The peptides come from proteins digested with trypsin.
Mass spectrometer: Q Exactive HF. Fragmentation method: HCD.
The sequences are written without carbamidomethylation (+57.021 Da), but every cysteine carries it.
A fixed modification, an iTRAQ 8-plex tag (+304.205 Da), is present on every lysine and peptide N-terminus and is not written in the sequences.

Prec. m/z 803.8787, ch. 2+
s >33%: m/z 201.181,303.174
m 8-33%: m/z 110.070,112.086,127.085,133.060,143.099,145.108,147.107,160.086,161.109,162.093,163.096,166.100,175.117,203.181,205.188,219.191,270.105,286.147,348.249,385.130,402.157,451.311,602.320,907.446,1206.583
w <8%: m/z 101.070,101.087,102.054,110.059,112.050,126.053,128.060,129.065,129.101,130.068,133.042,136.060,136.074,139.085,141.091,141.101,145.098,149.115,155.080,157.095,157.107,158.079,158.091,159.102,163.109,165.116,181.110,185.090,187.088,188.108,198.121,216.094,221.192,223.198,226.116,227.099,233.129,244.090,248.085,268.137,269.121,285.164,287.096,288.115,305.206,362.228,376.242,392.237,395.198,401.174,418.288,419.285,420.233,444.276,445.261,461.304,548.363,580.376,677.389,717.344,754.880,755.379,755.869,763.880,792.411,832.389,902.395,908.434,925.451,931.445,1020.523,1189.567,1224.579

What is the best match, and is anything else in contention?
RFS[Phospho]DDIADQR
Confidence: 0.99

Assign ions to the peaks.
| m/z | ion |
|---|---|
| 303.17 | y2 |
| 175.12 | y1 |
| 1206.58 | b8-H3PO4 |
| 286.15 | y2-NH3 |
| 602.32 | y5 |
| 112.09 | imm R-NH3 |
| 907.45 | b5-H3PO4 |
| 101.07 | imm Q |
| 461.30 | b1 |
| 285.16 | y2-H2O |
| 158.09 | y1-NH3 |
| 717.34 | y6 |
| 755.38 | prec-H3PO4^2+ isotope |
| 754.88 | prec-H3PO4^2+ |
| 157.11 | y1-H2O |
| 677.39 | b3-H3PO4 |
| 580.38 | a2 |
| 401.17 | y3-NH3 |
| 1020.52 | b6-H3PO4 |

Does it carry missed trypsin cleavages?
1, after R1.

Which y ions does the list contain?
y1, y2, y5 and y6.

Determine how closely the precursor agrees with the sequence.
Calc. m/z 803.8800, error -1.7 ppm.